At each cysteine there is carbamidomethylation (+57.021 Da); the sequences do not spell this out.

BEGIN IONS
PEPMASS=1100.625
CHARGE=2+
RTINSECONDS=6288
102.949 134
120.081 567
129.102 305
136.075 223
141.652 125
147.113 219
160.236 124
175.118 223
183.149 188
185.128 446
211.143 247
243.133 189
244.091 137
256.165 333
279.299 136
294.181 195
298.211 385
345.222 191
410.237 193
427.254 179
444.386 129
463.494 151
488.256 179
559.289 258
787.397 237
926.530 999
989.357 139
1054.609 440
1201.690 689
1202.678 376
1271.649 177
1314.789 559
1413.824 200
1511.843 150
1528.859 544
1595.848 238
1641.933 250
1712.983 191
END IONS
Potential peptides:
1. ALAMTALDVIFKPELLEGIR [0.99]
Mods: none; Formula: C101H170N24O28S; Monoisotopic mass: 2199.2337 Da; Bond coverage: 12 of 19; From protein: Xaa-Arg dipeptidase (PM20D2, Q8IYS1); Residues: 400-419; Stretches of unproven order: A1-L2, M4-T5, P13-E17, G18-I19
Fragment assignments:
| m/z | ion |
|---|---|
| 120.08 | immonium F |
| 175.12 | y1 |
| 185.13 | b2 |
| 243.13 | EL internal |
| 256.17 | b3 |
| 345.22 | y3 |
| 488.26 | b5 |
| 559.29 | b6 |
| 787.40 | b8 |
| 926.53 | y8 |
| 1054.61 | y9 |
| 1201.69 | y10 |
| 1314.79 | y11 |
| 1413.82 | y12 |
| 1511.84 | y13-NH3 |
| 1528.86 | y13 |
| 1641.93 | y14 |
| 1712.98 | y15 |

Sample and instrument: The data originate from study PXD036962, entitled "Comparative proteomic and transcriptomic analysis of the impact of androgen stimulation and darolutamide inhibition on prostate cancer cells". The sample derives from Homo sapiens. Sample details: strain: VCaP; material: prostate cancer cell line. Proteolytic enzyme: trypsin. For these measurements the instrument was Q Exactive Plus and fragmentation was done by HCD.